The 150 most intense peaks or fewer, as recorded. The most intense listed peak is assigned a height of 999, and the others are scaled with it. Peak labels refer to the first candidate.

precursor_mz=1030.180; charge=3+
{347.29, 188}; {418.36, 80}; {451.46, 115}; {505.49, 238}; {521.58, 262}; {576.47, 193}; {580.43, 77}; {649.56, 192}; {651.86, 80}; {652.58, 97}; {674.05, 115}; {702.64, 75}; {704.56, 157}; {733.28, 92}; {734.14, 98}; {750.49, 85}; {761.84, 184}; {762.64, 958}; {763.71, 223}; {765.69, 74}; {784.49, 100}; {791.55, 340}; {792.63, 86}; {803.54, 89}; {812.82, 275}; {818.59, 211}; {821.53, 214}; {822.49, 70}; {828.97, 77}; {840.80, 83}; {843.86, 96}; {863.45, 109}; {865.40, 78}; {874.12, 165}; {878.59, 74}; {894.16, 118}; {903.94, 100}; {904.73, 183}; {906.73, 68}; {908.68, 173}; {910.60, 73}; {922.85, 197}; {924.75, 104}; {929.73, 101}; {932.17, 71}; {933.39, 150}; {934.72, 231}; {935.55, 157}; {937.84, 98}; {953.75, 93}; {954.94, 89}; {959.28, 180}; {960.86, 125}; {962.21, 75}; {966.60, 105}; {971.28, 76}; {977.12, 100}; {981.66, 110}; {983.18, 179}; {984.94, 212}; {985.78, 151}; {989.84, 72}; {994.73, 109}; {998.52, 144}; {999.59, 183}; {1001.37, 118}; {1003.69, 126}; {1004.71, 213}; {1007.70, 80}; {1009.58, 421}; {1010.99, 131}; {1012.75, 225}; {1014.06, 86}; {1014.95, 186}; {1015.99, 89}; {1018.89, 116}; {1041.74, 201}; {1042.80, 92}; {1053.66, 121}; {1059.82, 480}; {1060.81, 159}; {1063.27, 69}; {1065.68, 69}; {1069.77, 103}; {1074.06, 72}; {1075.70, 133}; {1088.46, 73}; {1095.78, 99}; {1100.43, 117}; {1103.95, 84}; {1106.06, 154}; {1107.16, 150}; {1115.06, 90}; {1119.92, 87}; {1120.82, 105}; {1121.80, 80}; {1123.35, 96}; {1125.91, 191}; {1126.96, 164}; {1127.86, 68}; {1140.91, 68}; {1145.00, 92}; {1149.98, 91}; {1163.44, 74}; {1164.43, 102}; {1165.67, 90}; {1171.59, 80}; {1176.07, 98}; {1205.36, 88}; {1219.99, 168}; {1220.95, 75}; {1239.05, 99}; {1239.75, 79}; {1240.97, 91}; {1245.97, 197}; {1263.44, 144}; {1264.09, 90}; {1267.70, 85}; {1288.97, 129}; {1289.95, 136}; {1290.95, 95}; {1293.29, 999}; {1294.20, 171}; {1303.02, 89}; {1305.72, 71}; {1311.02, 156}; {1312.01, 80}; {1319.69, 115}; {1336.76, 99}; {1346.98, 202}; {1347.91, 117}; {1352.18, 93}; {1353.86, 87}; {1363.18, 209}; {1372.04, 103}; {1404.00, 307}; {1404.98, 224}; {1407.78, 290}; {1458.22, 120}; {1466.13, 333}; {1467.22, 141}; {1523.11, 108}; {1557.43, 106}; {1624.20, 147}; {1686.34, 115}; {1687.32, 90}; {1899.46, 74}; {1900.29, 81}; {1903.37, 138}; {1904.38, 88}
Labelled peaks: 347.29 -> y(3); 418.36 -> y(4); 505.49 -> y(5); 576.47 -> y(6); 704.56 -> y(7); 791.55 -> y(8); 904.73 -> y(9); 1120.82 -> y(11); 1346.98 -> y(13); 1404.00 -> y(14); 702.64 -> y(14)++; 812.82 -> y(16)++; 894.16 -> y(17)++; 922.85 -> y(18)++; 1164.43 -> y(23)++; 649.56 -> b(4); 762.64 -> b(5); 960.86 -> b(7); 1059.82 -> b(8); 1245.97 -> b(10); 1303.02 -> b(11); 1466.13 -> b(12); 1523.11 -> b(13); 843.86 -> b(14)++; 1149.98 -> b(20)++; 1372.04 -> b(25)++; 1140.91 -> b(20)-H2O++; 763.71 -> b(5) 13C; 792.63 -> y(8) 13C; 1060.81 -> b(8) 13C; 1121.80 -> y(11) 13C; 1347.91 -> y(13) 13C; 1404.98 -> y(14) 13C; 1467.22 -> b(12) 13C
Putative IDs:
1. [+304.2071]-AAAMLPTVGEGYGYGPESELSQASAATR, 99%
PTMs: a TMTpro tag on the N-terminus
Formula: C127[13C]7H211N33[15N]2O46S
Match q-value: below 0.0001
From protein: RNA-binding protein 4B (RBM4B, Q9BQ04)
Location: 309-336
Observed mass: 3087.518 Da
Residues whose order the peaks leave open: A1-M4, P6-T7, G9-E10, P16-E17, S18-E19, A26-R28

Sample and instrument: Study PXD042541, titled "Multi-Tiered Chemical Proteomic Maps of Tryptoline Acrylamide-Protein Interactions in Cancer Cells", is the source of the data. Material from Homo sapiens was analysed. The sample: strain: Ramos; material: cells. Proteins were digested with trypsin. MS/MS fragmentation: CID. Fragment masses are of low resolution, good to about 0.5 m/z.